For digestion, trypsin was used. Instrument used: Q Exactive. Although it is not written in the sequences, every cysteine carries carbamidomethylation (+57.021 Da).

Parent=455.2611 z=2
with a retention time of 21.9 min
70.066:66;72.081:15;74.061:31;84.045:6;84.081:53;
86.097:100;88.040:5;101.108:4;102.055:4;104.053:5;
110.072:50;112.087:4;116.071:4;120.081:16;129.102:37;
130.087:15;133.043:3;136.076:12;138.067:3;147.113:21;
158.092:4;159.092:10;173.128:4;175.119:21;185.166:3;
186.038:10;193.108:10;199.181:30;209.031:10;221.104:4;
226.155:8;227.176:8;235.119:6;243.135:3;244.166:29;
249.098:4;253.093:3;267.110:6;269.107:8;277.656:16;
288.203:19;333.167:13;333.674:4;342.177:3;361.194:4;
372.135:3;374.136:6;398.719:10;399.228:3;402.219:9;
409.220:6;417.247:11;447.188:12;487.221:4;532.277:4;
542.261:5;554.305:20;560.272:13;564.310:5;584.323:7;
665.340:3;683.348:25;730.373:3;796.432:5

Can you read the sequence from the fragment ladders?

The precursor appears at m/z 455.2611 with charge 2+; its neutral mass is 908.508 Da.

y series read C-terminus first; origin at water plus a proton (19.018):
y1 175.119: +156.101 = R
y2 288.203: +113.084 = L/I
y3 417.247: +129.044 = E
y4 554.305: +137.058 = H
y5 683.348: +129.043 = E
y6 796.432: +113.084 = L/I
Subtracting the last y ion from MH+: 113.08 = L/I

Sequence matched: LLEHEIR (theoretical mass 908.508 Da). Telling L from I takes more than these masses.

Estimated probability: 99%
Peak annotations: 84.045 immonium E-H2O, 86.097 immonium L/I, 102.055 immonium E, 110.072 immonium H, 112.087 immonium R-NH3, 158.092 y1-NH3, 175.119 y1, 199.181 a2, 227.176 b2, 243.135 int LE, 249.098 int EH-H2O, 267.110 int EH, 277.656 y4++, 288.203 y2, 342.177 y5++, 398.719 y6++, 417.247 y3, 554.305 y4, 665.340 y5-H2O, 683.348 y5, 796.432 y6